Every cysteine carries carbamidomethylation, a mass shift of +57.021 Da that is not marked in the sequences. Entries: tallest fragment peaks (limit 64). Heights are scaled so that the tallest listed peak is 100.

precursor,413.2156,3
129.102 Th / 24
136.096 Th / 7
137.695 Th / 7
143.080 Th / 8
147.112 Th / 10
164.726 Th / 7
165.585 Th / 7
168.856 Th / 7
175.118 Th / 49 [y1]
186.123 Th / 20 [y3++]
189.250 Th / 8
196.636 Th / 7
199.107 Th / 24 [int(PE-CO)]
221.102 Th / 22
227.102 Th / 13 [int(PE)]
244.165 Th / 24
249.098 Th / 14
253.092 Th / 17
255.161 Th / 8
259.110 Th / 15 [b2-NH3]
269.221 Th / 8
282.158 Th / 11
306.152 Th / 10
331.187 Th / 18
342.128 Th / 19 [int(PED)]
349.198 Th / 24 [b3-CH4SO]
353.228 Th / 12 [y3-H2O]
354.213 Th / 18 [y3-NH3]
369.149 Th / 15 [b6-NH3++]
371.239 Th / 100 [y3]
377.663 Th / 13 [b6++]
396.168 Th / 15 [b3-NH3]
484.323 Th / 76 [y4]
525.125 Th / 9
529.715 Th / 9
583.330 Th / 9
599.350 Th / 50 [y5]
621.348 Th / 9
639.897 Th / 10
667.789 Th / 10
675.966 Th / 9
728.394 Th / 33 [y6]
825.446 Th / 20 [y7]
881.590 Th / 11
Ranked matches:
#1 KM(+15.99)HPEDLPVR (prob. 0.99)
PTMs: oxidation on M2
Chemical formula: C53H88N16O16S
Theoretical neutral mass: 1236.6285 Da

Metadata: Origin (species): Flavobacterium johnsoniae UW101. Sample conditions: strain: UW101; extract: SDS-PAGE gel bands, trypsin digest. Proteins were cut into peptides with trypsin. Spectra from Orbitrap Fusion Lumos.